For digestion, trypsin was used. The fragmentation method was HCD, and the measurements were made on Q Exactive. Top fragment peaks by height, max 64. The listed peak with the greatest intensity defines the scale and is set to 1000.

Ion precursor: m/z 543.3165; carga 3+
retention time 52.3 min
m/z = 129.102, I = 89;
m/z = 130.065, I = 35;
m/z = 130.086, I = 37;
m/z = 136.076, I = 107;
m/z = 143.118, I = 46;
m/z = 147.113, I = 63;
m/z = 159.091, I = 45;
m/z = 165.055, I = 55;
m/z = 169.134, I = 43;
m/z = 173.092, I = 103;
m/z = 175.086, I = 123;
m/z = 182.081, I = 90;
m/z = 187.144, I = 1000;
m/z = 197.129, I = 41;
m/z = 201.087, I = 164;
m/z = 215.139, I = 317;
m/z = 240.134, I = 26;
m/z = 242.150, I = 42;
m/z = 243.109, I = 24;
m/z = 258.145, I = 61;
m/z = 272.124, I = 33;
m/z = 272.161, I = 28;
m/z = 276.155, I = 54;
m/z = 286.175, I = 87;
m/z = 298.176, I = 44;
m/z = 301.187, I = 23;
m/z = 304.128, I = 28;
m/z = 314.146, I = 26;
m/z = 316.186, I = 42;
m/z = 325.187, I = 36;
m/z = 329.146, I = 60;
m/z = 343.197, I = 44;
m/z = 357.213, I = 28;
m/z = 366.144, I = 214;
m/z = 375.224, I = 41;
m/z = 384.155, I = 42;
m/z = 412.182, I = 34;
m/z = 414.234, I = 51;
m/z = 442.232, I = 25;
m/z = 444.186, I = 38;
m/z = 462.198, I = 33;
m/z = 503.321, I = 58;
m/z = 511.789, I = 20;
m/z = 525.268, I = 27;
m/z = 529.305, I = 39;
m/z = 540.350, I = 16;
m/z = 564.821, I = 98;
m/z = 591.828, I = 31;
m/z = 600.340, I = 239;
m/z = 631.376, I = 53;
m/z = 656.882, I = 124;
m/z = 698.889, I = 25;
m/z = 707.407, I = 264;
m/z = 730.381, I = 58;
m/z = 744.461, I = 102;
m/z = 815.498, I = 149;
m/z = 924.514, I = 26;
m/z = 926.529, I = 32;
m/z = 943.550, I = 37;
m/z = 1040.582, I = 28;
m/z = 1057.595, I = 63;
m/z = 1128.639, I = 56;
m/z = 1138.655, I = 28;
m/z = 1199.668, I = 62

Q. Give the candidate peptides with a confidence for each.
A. TLTLAANQALQKVEK
How sure: 99%

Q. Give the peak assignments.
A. 147.11: y1, 276.16: y2, 375.22: y3, 503.32: y4, 631.38: y5, 744.46: y6, 815.50: y7, 943.55: y8, 1057.60: y9, 529.31: y9^2+, 1128.64: y10, 564.82: y10^2+, 1199.67: y11, 600.34: y11^2+, 656.88: y12^2+, 707.41: y13^2+, 215.14: b2, 316.19: b3, 129.10: y1-18, 130.09: y1-17, 258.15: y2-18, 357.21: y3-18, 926.53: y8-17, 1040.58: y9-17, 591.83: y11-17^2+, 698.89: y13-17^2+, 197.13: b2-18, 298.18: b3-18, 187.14: a2, 242.15: internal LQ, 243.11: internal NQ, 286.18: internal TLA, 314.15: internal ANQ

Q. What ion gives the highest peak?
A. m/z 187.144 is labelled a2, which refers to the first 2 residues (TL), charge 1+, minus CO.

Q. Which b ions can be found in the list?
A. b2 and b3.

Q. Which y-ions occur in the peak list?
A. y1, y2, y3, y4, y5, y6, y7, y8, y9, y10, y11, y12 and y13.